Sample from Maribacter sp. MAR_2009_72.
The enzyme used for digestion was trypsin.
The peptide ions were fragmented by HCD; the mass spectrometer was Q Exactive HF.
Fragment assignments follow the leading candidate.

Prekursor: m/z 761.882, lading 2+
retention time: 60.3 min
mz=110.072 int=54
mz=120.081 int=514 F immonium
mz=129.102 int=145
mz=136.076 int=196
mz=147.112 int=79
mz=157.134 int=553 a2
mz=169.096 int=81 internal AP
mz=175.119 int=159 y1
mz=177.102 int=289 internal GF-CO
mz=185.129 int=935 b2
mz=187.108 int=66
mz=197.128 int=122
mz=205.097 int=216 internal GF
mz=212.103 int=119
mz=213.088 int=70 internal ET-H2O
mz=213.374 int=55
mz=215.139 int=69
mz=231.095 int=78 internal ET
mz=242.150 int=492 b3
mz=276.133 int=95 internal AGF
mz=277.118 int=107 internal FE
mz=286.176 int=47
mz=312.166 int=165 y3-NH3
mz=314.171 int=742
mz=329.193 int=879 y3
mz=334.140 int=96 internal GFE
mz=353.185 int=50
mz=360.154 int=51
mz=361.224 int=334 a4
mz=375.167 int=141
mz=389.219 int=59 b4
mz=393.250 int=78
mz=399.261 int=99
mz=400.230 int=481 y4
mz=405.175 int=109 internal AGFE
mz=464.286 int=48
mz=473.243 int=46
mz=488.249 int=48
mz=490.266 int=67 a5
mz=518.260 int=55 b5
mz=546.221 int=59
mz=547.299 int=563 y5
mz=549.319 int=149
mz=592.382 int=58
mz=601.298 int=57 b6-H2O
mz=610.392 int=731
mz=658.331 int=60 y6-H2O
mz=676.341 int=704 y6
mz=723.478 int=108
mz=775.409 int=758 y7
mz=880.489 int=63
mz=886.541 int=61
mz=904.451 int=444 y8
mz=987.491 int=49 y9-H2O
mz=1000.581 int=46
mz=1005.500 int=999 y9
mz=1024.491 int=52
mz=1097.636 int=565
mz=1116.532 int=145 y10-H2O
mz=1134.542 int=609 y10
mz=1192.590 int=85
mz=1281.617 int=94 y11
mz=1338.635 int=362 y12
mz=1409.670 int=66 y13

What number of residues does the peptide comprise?
14 residues long.

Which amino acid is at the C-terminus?
It is arginine (R).

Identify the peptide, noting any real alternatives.
LAGFETEVEFAPGR (confidence 0.99)
Likely co-fragmented peptide: LAEIPNYLPPVVAK, 2+, precursor 762.45. Ions: 147.112 [y1] | 314.171 [b3] | 610.392 [y6] | 723.478 [y7] | 886.541 [y8] | 1000.581 [y9] | 1097.636 [y10]